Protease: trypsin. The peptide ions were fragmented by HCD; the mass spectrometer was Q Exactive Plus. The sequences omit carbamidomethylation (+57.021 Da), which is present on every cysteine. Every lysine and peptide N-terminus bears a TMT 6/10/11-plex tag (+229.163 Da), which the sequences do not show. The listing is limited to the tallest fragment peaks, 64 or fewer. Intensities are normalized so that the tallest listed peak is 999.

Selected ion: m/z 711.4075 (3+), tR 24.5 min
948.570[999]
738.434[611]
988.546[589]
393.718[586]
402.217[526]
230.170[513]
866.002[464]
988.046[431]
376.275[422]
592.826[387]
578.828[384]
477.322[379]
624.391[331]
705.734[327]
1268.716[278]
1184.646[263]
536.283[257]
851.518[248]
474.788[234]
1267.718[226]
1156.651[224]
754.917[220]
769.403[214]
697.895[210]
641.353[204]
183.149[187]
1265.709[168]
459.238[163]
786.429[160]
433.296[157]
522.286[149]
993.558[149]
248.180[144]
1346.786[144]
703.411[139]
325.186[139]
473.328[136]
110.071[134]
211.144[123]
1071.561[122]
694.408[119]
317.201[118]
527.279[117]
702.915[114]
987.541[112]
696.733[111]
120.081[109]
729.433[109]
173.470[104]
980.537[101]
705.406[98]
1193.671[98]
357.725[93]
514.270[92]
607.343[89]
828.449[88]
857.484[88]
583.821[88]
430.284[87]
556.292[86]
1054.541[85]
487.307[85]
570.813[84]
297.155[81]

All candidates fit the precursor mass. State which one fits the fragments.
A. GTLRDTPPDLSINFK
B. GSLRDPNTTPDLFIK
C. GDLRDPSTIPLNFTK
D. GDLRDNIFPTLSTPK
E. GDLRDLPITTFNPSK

C

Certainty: 99%
Ion assignments: y1 +K (376.275), y2 +T (477.322), y3 +F (624.391), y4 +N (738.434), y5 +L (851.518), y6 +P (948.570), y6++ (474.788), y10 (1346.786), y13++ +LRD (866.002), b2 +GD (402.217), b5 +LRD (786.429), b5++ (393.718), b8 +PST (1071.561), b8++ (536.283), b9 +I (1184.646), b9++ (592.826), b10++ +P (641.353), b11++ +L (697.895), b12++ +N (754.917), b13++ +F (828.449), y13-NH3++ (857.484), b5-NH3 (769.403), b8-NH3 (1054.541), b8-H2O++ (527.279), b9-H2O++ (583.821), a3 (487.307), a9 (1156.651), p-H2O+++ (705.406), p-NH3+++ (705.734), internal-IP-CO (183.149), internal-IP (211.144), internal-PLN (325.186), immonium F (120.081), whole tag (230.170)